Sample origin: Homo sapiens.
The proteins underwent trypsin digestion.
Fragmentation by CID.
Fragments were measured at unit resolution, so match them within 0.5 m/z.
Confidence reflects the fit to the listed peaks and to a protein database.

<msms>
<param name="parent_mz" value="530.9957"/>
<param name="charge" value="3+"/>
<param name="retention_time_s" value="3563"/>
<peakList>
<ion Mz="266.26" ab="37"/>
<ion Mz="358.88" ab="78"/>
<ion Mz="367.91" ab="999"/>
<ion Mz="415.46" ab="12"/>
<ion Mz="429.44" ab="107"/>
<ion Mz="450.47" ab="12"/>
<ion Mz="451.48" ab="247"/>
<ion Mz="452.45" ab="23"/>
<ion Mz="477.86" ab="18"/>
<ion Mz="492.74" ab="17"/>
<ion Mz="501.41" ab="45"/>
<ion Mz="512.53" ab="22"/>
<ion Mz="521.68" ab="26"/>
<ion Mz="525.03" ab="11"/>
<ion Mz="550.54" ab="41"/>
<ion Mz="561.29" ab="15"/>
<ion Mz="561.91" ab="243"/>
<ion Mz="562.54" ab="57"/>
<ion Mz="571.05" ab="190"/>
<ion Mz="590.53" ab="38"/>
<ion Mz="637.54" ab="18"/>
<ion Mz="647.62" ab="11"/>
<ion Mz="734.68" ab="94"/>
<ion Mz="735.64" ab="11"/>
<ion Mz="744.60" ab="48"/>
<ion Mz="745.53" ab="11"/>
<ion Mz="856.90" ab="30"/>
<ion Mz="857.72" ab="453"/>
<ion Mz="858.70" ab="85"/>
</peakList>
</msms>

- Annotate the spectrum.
    367.91 y4^2
  857.72 b6
  451.48 y1
  561.91 b9-H2O^2
  571.05 b9^2
  429.44 b6^2
  734.68 y4
  858.70 b6 iso1
  744.60 b5
  501.41 y7^2
  550.54 y2
  590.53 b3
  521.68 b8^2
  452.45 y1 iso1
  512.53 b8-H2O^2
  637.54 y3
  745.53 b5 iso1
  735.64 y4 iso1

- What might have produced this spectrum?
    (+304.21)-AVDPGLPSVK(+304.21) (confident, 99%)

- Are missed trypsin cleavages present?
  There are none.